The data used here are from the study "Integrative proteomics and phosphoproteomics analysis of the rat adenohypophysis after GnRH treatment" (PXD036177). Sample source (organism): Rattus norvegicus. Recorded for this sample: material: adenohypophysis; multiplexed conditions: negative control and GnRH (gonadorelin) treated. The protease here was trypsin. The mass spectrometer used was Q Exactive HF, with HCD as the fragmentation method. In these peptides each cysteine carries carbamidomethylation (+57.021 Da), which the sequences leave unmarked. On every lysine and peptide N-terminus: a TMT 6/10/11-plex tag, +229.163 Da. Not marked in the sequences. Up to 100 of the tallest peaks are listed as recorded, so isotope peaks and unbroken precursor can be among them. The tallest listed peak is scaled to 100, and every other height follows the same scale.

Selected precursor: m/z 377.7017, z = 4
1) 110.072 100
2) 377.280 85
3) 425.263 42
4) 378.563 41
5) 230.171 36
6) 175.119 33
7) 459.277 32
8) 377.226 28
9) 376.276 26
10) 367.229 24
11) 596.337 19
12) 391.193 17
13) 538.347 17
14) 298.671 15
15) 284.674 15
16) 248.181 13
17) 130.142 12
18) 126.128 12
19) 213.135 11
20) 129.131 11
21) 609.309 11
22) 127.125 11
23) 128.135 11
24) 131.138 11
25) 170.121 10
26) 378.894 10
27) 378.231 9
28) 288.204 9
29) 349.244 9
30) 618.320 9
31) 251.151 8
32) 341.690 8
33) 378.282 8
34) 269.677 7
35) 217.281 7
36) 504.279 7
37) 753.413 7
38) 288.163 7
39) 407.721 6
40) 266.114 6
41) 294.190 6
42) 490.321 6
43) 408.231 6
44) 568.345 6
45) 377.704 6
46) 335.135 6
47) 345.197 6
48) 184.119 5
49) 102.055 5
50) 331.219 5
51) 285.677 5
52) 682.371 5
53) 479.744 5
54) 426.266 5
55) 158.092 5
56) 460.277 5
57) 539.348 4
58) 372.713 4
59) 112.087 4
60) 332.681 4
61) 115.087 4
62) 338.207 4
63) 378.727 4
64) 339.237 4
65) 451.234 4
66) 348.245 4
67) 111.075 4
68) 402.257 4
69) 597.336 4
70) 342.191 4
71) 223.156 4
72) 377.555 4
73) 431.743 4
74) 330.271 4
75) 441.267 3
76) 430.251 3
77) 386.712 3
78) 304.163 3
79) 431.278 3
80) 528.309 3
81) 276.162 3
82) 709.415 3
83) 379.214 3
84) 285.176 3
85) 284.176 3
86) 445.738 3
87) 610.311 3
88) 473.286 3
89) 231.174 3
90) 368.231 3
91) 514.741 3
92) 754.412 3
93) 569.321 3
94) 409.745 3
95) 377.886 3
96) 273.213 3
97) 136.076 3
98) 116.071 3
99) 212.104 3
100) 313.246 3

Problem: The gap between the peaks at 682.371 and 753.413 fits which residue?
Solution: Gap of 71.042 observed, consistent with residue mass 71.037 for alanine (A).

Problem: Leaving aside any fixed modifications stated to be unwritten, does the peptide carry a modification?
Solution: No.

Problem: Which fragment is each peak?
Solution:
m/z 102.06: immonium E
m/z 110.07: immonium H
m/z 111.08: immonium H 13C
m/z 112.09: immonium R-NH3
m/z 126.13: reporter
m/z 127.13: reporter
m/z 128.14: reporter
m/z 129.13: reporter
m/z 130.14: reporter
m/z 131.14: reporter
m/z 158.09: y(1)-NH3
m/z 175.12: y(1)
m/z 184.12: b(1)^2
m/z 230.17: tag ion
m/z 231.17: tag ion 13C
m/z 284.18: b(3)^2
m/z 304.16: y(2)
m/z 332.68: b(4)-H2O^2
m/z 339.24: a(1)
m/z 341.69: b(4)^2
m/z 342.19: b(4)^2 13C
m/z 367.23: b(1)
m/z 368.23: b(1) 13C
m/z 377.70: p^4
m/z 391.19: y(3)
m/z 445.74: b(6)^2
m/z 504.28: y(4)
m/z 514.74: y(9)^2
m/z 618.32: y(5)
m/z 682.37: b(4)
m/z 753.41: b(5)
m/z 754.41: b(5) 13C

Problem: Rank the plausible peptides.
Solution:
1. HLSDAHNISER - 99%

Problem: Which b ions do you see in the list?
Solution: b1, b3, b4, b5 and b6.

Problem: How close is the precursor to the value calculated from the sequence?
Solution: Theoretical m/z = 377.7008, thus error = +2.3 ppm.